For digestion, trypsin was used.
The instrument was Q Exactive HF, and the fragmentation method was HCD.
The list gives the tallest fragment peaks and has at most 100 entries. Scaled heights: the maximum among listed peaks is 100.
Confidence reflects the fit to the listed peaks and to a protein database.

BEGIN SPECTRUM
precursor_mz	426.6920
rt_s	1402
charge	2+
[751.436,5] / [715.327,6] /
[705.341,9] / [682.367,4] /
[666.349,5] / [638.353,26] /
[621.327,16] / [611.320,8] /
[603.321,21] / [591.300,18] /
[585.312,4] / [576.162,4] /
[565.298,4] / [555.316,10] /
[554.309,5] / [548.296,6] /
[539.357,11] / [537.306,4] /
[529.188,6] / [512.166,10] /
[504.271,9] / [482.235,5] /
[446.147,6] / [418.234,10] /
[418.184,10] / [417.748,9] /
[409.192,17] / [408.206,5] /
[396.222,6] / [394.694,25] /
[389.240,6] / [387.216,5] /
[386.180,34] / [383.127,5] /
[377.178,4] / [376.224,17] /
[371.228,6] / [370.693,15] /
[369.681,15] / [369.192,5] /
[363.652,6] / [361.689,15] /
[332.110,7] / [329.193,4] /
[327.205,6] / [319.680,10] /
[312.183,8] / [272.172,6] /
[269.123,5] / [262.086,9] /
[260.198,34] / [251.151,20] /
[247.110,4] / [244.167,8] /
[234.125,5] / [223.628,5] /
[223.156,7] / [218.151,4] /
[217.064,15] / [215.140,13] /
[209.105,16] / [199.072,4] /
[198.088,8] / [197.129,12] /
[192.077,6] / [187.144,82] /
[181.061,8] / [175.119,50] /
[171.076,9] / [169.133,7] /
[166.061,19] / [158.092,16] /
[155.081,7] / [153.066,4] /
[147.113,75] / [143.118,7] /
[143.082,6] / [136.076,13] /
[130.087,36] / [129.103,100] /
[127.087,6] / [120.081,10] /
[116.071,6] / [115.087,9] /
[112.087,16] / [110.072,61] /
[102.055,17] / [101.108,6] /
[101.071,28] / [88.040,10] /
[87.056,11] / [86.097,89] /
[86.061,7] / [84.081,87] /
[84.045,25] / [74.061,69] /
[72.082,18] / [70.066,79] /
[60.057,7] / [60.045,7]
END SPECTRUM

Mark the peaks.
y1 at 147.113, y2 at 260.198, y3 at 389.240, y4 at 504.271, y5 at 591.300, y6 at 705.341, b2 at 262.086, y1-H2O at 129.103, y1-NH3 at 130.087, y3-H2O at 371.228, b2-CH4SO at 198.088, b5-CH4SO at 529.188, b5-NH3 at 576.162, parent-CH4SO 2+ at 394.694, parent-NH3 2+ at 418.184, imm. S at 60.045, imm. E-H2O at 84.045, imm. K-NH3 at 84.081, imm. L/I at 86.097, imm. N at 87.056, imm. D at 88.040, imm. K at 101.108, imm. E at 102.055

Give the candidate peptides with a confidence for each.
M(ox)NSDEIK
Conf.: 99%
Other contenders: nothing close

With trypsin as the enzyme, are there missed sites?
Count: 0.

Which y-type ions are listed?
y1, y2, y3, y4, y5 and y6.

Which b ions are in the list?
b2.